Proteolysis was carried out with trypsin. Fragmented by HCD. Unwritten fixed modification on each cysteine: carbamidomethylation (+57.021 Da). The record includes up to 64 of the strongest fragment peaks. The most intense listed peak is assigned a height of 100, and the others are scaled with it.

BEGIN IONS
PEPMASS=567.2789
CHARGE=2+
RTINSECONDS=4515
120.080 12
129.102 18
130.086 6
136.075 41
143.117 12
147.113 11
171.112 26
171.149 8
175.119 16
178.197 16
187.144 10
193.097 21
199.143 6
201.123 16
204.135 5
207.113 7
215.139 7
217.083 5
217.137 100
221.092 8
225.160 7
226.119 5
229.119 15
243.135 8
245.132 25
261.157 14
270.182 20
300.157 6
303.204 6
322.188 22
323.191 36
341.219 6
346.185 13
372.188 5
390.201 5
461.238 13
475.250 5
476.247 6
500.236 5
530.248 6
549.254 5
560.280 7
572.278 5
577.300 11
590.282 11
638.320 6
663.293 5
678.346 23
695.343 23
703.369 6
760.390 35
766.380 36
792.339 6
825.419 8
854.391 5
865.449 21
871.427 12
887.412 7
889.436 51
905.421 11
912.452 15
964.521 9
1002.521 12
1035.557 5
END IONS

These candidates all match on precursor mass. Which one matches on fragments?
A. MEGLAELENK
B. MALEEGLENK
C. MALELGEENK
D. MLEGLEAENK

Option D. Matching the b and y ions to the spectrum gives 5 for A, 4 for B, 4 for C and 10 for D.

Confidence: near certain, 99%
Peak annotations:
m/z 129.102: y1-H2O
m/z 130.086: y1-NH3
m/z 147.113: y1
m/z 217.137: a2
m/z 245.132: b2
m/z 261.157: y2
m/z 300.157: internal-LEG
m/z 346.185: a3
m/z 372.188: y3-H2O
m/z 390.201: y3
m/z 461.238: y4
m/z 572.278: y5-H2O
m/z 590.282: y5
m/z 703.369: y6
m/z 760.390: y7
m/z 871.427: y8-H2O
m/z 889.436: y8
m/z 1002.521: y9